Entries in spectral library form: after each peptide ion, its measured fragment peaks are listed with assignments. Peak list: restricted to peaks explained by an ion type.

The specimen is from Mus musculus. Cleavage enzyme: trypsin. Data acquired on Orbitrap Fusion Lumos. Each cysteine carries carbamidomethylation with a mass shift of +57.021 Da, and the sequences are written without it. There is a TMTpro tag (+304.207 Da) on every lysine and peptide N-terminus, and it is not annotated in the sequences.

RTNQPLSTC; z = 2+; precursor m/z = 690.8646
179.048;100 y1
280.096;40 y2
305.214;17 cleaved tag
394.222;12 b4-NH3++
402.736;32 b4++
451.262;74 b5++
542.314;12 b7-H2O++
545.336;12 b2-NH3
551.320;28 b7++
577.264;25 y5
659.379;25 b3-NH3
676.405;24 b3
776.468;41 a4
787.437;61 b4-NH3
804.464;28 b4
986.604;51 a6
1014.600;40 b6
Match probability: 0.99

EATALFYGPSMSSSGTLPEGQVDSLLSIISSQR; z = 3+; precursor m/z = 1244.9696
120.081;21 immonium F
136.075;16 immonium Y
175.119;23 y1
227.102;18 int(PE)
305.214;23 cleaved tag
412.182;19 int(PEGQ)
434.257;20 b1
477.241;26 y4
505.294;14 b2
590.325;24 y5
606.341;27 b3
677.379;76 b4
762.468;11 a5
790.460;100 b5
903.525;12 y8
909.536;15 a6
937.530;95 b6
1072.598;11 a7
1100.594;50 b7
1103.641;43 y10
1157.615;34 b8
1218.668;30 y11
1317.735;15 y12
1502.817;25 y14
1728.910;87 y16
Match probability: 0.99

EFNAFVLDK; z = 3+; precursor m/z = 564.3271
120.081;36 immonium F
262.118;2 int(FN)
305.214;24 cleaved tag
406.262;2 a1
434.256;15 b1
451.319;100 y1
566.346;26 y2
581.325;10 b2
667.372;2 a3
679.430;22 y3
695.368;38 b3
738.409;9 a4
766.404;57 b4
778.498;6 y4
885.477;7 a5
913.472;19 b5
1012.541;3 b6
Match probability: 0.99

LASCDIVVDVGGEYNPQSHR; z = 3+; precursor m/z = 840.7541
110.071;5 immonium H
136.075;6 immonium Y
175.118;12 y1
226.118;3 int(PQ)
276.064;4 int(CD)
305.214;7 cleaved tag
312.177;3 y2
314.170;4 int(VVD)
363.096;4 int(SCD)
382.182;3 y3-NH3
390.302;5 a1
399.209;4 y3
418.297;20 b1
489.334;21 b2
576.366;12 b3
607.293;4 y5-NH3
624.320;18 y5
721.336;3 y6-NH3
736.396;4 b4
738.362;5 y6
851.423;100 b5
901.425;10 y7
964.506;27 b6
1063.574;9 b7
1087.490;10 y9
1127.485;4 y10-NH3
1144.510;36 y10
1243.577;16 y11
1277.671;3 b9
1358.604;21 y12
1457.671;11 y13
Match probability: 0.99

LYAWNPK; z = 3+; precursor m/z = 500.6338
136.075;9 immonium Y
159.091;62 immonium W
305.214;24 cleaved tag
390.303;17 a1
418.298;58 b1
451.319;65 y1
548.372;100 y2
553.366;9 a2
581.361;74 b2
624.402;9 a3
652.397;64 b3
662.415;4 y3
810.481;7 a4
838.475;6 b4
Match probability: 0.99